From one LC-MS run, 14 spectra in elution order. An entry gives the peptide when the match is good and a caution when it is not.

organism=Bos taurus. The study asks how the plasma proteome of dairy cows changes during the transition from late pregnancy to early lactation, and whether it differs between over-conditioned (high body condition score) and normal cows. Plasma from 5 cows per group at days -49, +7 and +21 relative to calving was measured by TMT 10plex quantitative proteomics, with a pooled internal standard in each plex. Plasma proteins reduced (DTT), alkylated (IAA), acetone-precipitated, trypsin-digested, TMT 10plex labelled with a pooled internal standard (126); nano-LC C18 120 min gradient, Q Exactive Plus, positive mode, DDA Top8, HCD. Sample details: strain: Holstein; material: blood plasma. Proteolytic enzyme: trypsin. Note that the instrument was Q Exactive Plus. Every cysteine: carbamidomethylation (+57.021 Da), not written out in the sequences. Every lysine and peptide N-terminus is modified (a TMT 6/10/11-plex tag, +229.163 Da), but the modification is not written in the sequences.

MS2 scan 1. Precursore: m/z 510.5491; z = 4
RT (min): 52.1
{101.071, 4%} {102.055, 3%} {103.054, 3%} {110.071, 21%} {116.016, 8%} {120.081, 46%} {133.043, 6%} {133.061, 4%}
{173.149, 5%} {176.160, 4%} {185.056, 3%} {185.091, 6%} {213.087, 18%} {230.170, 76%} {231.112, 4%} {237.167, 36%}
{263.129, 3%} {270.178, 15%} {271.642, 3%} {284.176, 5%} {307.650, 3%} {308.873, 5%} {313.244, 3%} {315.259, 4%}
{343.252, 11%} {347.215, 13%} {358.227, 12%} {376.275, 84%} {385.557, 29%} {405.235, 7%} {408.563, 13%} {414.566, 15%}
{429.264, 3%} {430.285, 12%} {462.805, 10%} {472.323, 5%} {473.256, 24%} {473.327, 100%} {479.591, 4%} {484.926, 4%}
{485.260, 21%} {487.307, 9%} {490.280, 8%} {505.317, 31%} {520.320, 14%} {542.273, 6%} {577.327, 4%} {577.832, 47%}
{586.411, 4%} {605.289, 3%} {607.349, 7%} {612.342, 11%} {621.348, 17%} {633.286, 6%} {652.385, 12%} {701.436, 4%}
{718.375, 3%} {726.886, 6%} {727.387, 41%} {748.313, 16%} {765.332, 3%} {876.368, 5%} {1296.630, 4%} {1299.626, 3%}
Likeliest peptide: LSHKDDSPDLPK
Confidence: 99%
Close rivals: none in contention
Theoretical neutral mass: 2038.1667 Da
Species: Bos taurus
Peptide ends: one end was not made by the enzyme
What each peak is: immonium H (110.07); int(SP) (185.09); int(PD) (213.09); cleaved tag (230.17); y2++ (237.17); b3++ (284.18); b4+++ (308.87); a1+ (315.26); b1+ (343.25); b5+++ (347.22); y1+ (376.28); b6+++ (385.56); b7+++ (414.57); b2+ (430.29); b4++ (462.81); y2+ (473.33); b9+++ (485.26); b5++ (520.32); b6++ (577.83); y3+ (586.41); b7-H2O++ (612.34); b7++ (621.35); y4+ (701.44); b9-H2O++ (718.38); b9++ (727.39)

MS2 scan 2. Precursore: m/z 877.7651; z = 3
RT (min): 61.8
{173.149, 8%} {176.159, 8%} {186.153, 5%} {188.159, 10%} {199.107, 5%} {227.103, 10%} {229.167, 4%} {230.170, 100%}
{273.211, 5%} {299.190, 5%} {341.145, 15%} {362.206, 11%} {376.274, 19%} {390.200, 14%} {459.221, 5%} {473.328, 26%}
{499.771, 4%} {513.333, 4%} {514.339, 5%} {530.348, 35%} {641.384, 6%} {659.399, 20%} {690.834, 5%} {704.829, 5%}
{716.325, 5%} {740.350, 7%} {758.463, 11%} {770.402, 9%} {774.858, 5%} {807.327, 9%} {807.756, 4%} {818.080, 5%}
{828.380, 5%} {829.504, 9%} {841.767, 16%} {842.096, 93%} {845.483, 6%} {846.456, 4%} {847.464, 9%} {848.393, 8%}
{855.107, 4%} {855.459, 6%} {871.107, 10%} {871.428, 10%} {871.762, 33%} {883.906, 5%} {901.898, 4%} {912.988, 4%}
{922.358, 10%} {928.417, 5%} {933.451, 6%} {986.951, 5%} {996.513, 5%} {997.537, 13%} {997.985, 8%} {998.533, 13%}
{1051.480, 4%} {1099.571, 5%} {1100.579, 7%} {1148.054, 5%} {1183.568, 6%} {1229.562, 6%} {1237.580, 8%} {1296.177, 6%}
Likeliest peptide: unknown

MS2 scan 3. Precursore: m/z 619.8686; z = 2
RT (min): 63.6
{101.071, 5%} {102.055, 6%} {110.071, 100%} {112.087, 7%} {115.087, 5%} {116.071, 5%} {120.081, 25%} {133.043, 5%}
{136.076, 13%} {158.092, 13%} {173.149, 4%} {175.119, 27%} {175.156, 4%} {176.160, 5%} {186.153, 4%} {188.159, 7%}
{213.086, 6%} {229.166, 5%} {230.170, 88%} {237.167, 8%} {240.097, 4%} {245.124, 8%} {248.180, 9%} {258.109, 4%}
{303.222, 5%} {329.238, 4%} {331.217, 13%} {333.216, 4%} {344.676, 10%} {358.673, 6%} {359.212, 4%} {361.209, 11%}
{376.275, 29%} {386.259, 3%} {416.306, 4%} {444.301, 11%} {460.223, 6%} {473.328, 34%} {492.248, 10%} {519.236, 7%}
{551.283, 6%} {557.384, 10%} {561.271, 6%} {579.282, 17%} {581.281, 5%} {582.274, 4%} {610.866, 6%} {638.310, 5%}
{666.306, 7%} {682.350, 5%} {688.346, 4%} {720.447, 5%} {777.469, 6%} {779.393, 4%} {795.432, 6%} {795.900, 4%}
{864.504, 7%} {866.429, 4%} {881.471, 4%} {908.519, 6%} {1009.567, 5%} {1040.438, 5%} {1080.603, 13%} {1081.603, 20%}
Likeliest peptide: TLIYGSLSR
Confidence: 75%
Close rivals: none in contention
What each peak is: immonium R-NH3 (112.09); immonium Y (136.08); y1-NH3+ (158.09); y1+ (175.12); cleaved tag (230.17); y2-NH3+ (245.12); a1+ (303.22); b1+ (331.22); a2+ (416.31); b2+ (444.30); b3+ (557.38); parent-H2O++ (610.87); y6+ (682.35); b4+ (720.45); b5+ (777.47); y7+ (795.43); b6+ (864.50); y8+ (908.52)

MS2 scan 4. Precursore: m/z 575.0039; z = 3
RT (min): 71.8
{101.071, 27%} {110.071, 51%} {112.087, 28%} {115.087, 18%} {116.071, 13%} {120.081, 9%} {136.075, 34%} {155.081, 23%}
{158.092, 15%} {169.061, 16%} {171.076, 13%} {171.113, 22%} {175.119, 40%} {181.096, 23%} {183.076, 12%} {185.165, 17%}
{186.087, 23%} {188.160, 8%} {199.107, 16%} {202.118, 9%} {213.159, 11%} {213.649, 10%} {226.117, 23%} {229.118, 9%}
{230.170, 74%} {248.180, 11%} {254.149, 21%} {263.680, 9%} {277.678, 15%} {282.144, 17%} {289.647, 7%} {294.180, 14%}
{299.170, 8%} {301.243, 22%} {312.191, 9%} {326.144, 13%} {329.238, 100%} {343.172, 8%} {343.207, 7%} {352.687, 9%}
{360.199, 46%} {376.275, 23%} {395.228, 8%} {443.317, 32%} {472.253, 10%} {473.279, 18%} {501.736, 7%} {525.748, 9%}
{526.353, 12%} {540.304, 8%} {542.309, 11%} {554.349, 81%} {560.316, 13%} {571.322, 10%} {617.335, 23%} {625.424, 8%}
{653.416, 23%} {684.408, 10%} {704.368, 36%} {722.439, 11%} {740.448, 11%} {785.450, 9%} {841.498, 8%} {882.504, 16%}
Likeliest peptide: VPQVSTPTLVEVS[Dehydrated]R
Confidence: 85%
Close rivals: none in contention
Theoretical neutral mass: 1721.9879 Da
What each peak is: immonium Q (101.07); immonium R-NH3 (112.09); y1-NH3+ (158.09); y1+ (175.12); cleaved tag (230.17); int(PTL-H2O) (294.18); a1+ (301.24); int(PTL) (312.19); b1+ (329.24); y3+ (343.21); y4+ (472.25); a3+ (526.35); int(PTLVE) (540.30); b3+ (554.35); y5+ (571.32); a4+ (625.42); b4+ (653.42); y6+ (684.41); b5-H2O+ (722.44); b5+ (740.45); y7+ (785.45); b6+ (841.50); y8+ (882.50)

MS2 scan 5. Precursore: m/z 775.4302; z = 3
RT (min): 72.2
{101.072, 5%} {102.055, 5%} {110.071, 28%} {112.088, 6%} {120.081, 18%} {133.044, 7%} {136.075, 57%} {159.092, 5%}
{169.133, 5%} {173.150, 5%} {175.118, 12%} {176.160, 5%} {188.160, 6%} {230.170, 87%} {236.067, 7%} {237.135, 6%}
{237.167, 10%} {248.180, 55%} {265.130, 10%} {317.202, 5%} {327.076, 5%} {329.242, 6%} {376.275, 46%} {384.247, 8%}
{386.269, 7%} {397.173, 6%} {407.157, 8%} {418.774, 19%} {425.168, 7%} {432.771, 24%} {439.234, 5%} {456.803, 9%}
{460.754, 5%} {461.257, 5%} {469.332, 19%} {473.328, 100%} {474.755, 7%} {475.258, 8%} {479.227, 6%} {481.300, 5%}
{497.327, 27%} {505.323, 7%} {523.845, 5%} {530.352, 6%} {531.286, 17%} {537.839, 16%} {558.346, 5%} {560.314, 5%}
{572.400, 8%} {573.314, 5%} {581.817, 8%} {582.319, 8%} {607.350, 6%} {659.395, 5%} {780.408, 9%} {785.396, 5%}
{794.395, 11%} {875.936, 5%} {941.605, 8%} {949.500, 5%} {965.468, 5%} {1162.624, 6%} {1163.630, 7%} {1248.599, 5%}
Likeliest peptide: KNYPLPWDEDTEK as its M+2 isotope
Confidence: 98%
Close rivals: none in contention
Theoretical neutral mass: 2321.2512 Da
Species: Bos taurus
What each peak is: immonium E (102.06); immonium Y (136.08); immonium W (159.09); cleaved tag (230.17); y1+ (376.28); b3++ (432.77); b4++ (481.30); y2+ (505.32); b5++ (537.84); y6+ (965.47); y8+ (1248.60)

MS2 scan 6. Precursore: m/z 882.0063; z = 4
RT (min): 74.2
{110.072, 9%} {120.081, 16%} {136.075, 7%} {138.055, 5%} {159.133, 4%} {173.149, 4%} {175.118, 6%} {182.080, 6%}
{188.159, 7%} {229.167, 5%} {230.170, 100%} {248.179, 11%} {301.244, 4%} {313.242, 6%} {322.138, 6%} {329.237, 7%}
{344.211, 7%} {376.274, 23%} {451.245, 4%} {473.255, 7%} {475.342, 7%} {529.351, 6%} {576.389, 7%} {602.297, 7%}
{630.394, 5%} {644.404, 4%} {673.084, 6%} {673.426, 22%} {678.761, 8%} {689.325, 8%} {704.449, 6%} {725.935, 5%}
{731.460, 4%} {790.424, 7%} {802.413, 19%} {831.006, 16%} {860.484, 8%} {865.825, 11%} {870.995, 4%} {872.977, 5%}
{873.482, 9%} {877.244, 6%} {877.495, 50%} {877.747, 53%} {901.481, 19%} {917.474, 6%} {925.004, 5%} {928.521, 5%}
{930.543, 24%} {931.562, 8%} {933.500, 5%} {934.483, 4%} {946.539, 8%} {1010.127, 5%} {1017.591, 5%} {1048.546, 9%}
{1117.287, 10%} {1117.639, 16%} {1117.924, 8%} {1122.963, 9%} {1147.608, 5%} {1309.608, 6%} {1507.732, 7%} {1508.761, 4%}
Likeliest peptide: NEESLVFVQTDKP[Oxidation]IYKPEQTVK
Confidence: 50%
Close rivals: none in contention
What each peak is: immonium F (120.08); immonium Y (136.08); cleaved tag (230.17); b1+ (344.21); y1+ (376.27); b2+ (473.26); y2+ (475.34); y3+ (576.39); b3+ (602.30); y7++ (644.40); y11+++ (678.76); b4+ (689.33); y4+ (704.45); y8++ (725.94); int(IYKP) (731.46); b5+ (802.41); b16+++ (865.83); a6+ (873.48); parent-H2O++++ (877.50); parent-NH3++++ (877.75); b6+ (901.48); b12++ (925.00); y6+ (930.54); b7+ (1048.55); b8+ (1147.61)

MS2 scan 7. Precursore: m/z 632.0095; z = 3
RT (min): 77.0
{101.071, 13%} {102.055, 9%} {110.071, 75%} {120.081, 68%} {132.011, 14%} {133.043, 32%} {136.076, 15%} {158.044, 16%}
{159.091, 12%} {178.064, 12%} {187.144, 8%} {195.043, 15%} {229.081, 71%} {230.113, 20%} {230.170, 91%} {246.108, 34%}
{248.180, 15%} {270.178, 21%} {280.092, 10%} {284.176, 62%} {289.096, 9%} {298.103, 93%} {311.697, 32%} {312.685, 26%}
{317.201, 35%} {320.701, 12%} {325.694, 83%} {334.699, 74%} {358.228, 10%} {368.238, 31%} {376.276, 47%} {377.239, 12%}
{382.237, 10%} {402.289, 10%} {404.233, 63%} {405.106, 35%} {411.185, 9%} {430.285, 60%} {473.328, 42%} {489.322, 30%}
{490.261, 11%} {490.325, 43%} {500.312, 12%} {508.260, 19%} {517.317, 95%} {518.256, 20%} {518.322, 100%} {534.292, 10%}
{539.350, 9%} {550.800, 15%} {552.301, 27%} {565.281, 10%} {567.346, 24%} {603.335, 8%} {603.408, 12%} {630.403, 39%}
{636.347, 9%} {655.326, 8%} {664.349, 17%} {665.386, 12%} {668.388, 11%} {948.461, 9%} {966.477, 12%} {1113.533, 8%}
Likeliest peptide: SSLICQATDFS[Dehydrated]PK
Confidence: 30%
Close rivals: SSLICQATD[Dehydrated]FSPK (30%); SSLICQAT[Dehydrated]DFSPK (25%)
What each peak is, taking the likeliest candidate: immonium Q (101.07); immonium F (120.08); immonium C(cam) (133.04); cleaved tag (230.17); b1+ (317.20); y1+ (376.28); b2+ (404.23); y2+ (473.33); a3+ (489.32); b3+ (517.32); b4+ (630.40)

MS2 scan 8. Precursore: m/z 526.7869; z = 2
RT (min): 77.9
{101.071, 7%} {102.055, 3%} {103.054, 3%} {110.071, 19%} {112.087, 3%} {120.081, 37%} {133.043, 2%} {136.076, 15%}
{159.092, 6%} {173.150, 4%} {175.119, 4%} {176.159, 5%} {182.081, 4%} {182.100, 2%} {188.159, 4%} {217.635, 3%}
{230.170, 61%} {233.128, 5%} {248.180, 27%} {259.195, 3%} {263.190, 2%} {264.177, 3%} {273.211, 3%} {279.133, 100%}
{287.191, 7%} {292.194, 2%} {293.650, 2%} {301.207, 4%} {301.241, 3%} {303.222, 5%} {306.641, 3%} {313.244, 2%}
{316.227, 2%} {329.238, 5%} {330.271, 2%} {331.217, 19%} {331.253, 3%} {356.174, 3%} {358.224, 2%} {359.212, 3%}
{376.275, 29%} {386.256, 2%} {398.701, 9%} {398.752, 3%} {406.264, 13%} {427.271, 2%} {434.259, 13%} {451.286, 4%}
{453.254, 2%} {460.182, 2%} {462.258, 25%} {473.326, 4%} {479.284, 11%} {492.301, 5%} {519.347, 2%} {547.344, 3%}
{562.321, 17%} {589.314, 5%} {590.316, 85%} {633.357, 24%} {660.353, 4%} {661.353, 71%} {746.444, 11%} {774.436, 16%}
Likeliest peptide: TMQALPY
Confidence: 95%
Close rivals: none in contention
Theoretical neutral mass: 1051.5575 Da
Species: Bos taurus
Peptide ends: one end was not made by the enzyme
What each peak is: immonium Q (101.07); immonium Y (136.08); y1+ (182.08); cleaved tag (230.17); y2+ (279.13); a1+ (303.22); b1+ (331.22); a2+ (434.26); b2+ (462.26); a3+ (562.32); b3+ (590.32); a4+ (633.36); b4+ (661.35); a5+ (746.44); b5+ (774.44)

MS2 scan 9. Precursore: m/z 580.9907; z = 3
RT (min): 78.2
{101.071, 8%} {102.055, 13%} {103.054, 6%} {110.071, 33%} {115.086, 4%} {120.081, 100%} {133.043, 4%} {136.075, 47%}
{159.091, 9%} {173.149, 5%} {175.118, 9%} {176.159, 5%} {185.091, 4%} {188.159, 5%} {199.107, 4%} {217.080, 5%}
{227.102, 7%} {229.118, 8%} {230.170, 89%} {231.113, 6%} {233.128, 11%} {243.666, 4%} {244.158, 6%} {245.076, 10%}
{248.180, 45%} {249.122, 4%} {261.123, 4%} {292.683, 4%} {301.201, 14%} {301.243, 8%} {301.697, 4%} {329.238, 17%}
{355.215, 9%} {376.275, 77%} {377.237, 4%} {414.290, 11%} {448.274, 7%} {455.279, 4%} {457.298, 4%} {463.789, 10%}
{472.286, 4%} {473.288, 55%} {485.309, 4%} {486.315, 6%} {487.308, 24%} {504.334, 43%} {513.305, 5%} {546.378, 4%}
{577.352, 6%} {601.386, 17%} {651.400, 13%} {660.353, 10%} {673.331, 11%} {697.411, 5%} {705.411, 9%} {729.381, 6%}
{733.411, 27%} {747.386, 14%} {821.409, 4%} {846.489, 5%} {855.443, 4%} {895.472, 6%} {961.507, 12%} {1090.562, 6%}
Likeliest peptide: VQP[Oxidation]YLDEFQK
Confidence: 45%
Close rivals: none in contention
What each peak is: immonium Q (101.07); immonium E (102.06); immonium F (120.08); immonium Y (136.08); int(DE-CO) (217.08); int(LD) (229.12); cleaved tag (230.17); y2-NH3++ (244.16); int(DE) (245.08); a1+ (301.24); b1+ (329.24); y1+ (376.28); b2+ (457.30); y2-NH3+ (487.31); y2+ (504.33); y3+ (651.40); a4+ (705.41); b4+ (733.41); b5+ (846.49); y5+ (895.47); b6+ (961.51); b7+ (1090.56)

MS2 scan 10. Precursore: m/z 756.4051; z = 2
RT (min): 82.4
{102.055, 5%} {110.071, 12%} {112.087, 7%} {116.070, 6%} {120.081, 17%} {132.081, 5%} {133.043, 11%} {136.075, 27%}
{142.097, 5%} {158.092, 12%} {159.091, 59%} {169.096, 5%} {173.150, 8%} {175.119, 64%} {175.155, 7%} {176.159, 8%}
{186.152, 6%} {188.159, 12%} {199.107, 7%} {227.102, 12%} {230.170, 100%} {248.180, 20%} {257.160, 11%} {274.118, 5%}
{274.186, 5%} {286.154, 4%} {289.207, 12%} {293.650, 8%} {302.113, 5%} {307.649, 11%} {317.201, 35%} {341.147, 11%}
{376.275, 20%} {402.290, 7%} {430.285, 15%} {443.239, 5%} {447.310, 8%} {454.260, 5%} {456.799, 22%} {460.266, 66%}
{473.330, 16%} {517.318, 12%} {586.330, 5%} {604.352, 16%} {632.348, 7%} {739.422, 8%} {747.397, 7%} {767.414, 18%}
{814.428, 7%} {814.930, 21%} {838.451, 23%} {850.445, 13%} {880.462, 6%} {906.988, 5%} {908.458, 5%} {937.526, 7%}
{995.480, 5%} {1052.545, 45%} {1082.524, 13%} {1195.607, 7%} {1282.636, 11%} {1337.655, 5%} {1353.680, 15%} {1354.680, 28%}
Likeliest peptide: SLSSYAVDWVR
Confidence: 99%
Close rivals: none in contention
Theoretical neutral mass: 1510.7983 Da
Peptide ends: one end was not made by the enzyme
What each peak is: immonium R-NH3 (112.09); immonium Y (136.08); y1-NH3+ (158.09); immonium W (159.09); y1+ (175.12); cleaved tag (230.17); y2-NH3+ (257.16); int(DW-CO) (274.12); y2+ (274.19); int(WV) (286.15); a1+ (289.21); int(DW) (302.11); b1+ (317.20); a2+ (402.29); b2+ (430.29); y3-NH3+ (443.24); y3+ (460.27); b3+ (517.32); b4+ (604.35); a5+ (739.42); parent-H2O++ (747.40); b5+ (767.41); b6+ (838.45); y7+ (908.46); b7+ (937.53); b8+ (1052.55); y9+ (1082.52); y10+ (1195.61)

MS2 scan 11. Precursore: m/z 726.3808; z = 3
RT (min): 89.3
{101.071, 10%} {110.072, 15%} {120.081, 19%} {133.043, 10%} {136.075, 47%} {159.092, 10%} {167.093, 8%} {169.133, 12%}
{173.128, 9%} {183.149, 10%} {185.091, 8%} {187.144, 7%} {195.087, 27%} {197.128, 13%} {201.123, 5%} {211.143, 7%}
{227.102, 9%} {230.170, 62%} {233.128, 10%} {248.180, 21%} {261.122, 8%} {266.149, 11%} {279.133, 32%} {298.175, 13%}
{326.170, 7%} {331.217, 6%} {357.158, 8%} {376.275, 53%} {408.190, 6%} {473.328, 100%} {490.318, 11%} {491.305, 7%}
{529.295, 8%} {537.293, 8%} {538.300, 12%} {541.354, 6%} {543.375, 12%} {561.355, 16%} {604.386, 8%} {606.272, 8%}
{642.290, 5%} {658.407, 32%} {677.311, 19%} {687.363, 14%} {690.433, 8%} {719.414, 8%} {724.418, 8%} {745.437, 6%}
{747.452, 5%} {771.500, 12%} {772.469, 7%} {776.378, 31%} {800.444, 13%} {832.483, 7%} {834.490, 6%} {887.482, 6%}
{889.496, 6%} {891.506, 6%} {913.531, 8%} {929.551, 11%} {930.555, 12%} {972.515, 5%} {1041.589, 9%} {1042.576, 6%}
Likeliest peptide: TRSRQCN[Deamidated]NPSPSAGGK as its M+1 isotope
Confidence: 30%
Close rivals: TRSRQCNN[Deamidated]PSPSAGGK as its M+1 isotope (20%); TRSRQ[Deamidated]CNNPSPSAGGK as its M+1 isotope (10%)
What each peak is, taking the likeliest candidate: immonium Q (101.07); immonium C(cam) (133.04); cleaved tag (230.17); b1+ (331.22); y1+ (376.28); y3+ (490.32); y4+ (561.36); y6+ (745.44)

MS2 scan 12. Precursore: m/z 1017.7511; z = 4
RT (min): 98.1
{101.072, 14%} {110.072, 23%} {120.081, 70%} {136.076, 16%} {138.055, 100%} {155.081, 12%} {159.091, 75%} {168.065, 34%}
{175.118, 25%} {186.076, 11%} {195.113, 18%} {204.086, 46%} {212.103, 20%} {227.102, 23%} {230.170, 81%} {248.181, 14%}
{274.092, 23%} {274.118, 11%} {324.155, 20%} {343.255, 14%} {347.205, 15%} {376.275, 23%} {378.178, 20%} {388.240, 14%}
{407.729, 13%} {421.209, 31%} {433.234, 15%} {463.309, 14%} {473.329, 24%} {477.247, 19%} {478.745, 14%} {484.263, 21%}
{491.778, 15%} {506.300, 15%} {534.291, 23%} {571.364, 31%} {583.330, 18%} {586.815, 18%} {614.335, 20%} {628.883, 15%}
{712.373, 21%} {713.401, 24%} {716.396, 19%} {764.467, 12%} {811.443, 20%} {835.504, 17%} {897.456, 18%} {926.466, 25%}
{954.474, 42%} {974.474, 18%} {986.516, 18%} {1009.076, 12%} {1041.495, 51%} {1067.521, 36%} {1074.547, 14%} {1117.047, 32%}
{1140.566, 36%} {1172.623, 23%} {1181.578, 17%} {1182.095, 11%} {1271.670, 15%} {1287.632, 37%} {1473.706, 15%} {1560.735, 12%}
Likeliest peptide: GTPEVTCVVVNVGHDNPEVQFSWFVDDVEVHTAR
Confidence: 99%
Close rivals: none in contention
Theoretical neutral mass: 4066.9686 Da
Peptide ends: one end was not made by the enzyme
What each peak is: immonium Q (101.07); immonium H (110.07); immonium F (120.08); immonium W (159.09); y1+ (175.12); y5+++ (195.11); int(NP) (212.10); int(PE) (227.10); cleaved tag (230.17); int(SW) (274.12); y3+ (347.21); b2+ (388.24); y4+ (484.26); y5+ (583.33); b4+ (614.34); y6+ (712.37); b5+ (713.40); y7+ (811.44); b15++ (897.46); y8+ (926.47); b16++ (954.47); b7+ (974.47); y9+ (1041.50); b18++ (1067.52); b19++ (1117.05); y10+ (1140.57); b9+ (1172.62); b10+ (1271.67); y11+ (1287.63); y12+ (1473.71); y13+ (1560.74)

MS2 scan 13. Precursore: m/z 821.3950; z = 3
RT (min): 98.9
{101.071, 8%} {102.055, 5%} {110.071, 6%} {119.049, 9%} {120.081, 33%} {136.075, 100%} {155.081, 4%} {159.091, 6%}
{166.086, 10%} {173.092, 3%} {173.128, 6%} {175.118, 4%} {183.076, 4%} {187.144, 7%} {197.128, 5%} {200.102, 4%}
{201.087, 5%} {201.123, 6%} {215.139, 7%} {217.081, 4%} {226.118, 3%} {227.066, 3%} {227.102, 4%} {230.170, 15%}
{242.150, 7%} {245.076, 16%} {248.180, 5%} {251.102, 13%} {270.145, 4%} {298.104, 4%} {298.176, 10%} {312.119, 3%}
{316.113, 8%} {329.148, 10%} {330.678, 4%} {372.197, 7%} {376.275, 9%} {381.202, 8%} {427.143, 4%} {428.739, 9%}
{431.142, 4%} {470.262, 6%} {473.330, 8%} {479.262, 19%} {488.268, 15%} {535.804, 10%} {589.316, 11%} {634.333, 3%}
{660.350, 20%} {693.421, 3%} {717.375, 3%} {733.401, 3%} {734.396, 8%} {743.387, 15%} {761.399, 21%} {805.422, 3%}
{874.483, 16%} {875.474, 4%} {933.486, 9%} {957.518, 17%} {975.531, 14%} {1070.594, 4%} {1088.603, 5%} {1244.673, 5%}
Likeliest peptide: SGNTATLTISSLQAEDEADYF
Confidence: 90%
Close rivals: none in contention
Theoretical neutral mass: 2461.1699 Da
Peptide ends: one end was not made by the enzyme
What each peak is: immonium Q (101.07); immonium E (102.06); immonium F (120.08); immonium Y (136.08); int(TA-H2O) (155.08); y1+ (166.09); int(TA) (173.09); int(IS-CO) (173.13); int(AE-H2O) (183.08); int(TL-CO) (187.14); int(TL-H2O) (197.13); int(QA) (200.10); int(AE) (201.09); int(IS) (201.12); int(TL) (215.14); int(ED-CO) (217.08); int(ED-H2O) (227.07); cleaved tag (230.17); int(LQ) (242.15); int(ED) (245.08); int(AED-H2O) (298.10); int(AED) (316.11); y2+ (329.15); int(DEAD) (431.14); b3-H2O+ (470.26); b3+ (488.27); b4+ (589.32); b5+ (660.35); a6+ (733.40); b6-H2O+ (743.39); b6+ (761.40); b7+ (874.48); b8-H2O+ (957.52); b8+ (975.53); b9-H2O+ (1070.59); b9+ (1088.60); b11-H2O+ (1244.67)

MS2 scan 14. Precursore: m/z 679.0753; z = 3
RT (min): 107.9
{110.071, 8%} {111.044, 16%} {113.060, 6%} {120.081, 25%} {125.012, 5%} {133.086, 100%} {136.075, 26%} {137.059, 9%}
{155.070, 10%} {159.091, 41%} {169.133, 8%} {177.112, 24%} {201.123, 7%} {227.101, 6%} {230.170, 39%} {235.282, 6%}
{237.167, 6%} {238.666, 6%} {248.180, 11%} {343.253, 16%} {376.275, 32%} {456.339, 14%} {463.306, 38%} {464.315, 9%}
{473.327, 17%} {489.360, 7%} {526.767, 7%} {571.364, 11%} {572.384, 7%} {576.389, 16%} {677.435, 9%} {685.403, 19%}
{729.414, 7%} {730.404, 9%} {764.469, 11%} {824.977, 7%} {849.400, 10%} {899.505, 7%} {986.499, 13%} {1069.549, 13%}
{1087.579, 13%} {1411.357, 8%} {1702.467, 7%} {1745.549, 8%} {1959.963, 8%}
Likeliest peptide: LIDIGVAGFRIDASK as its M+2 isotope
Confidence: 50%
Close rivals: none in contention
What each peak is: immonium F (120.08); cleaved tag (230.17); b1+ (343.25); y1+ (376.28); b2+ (456.34); y2+ (463.31); b3+ (571.36)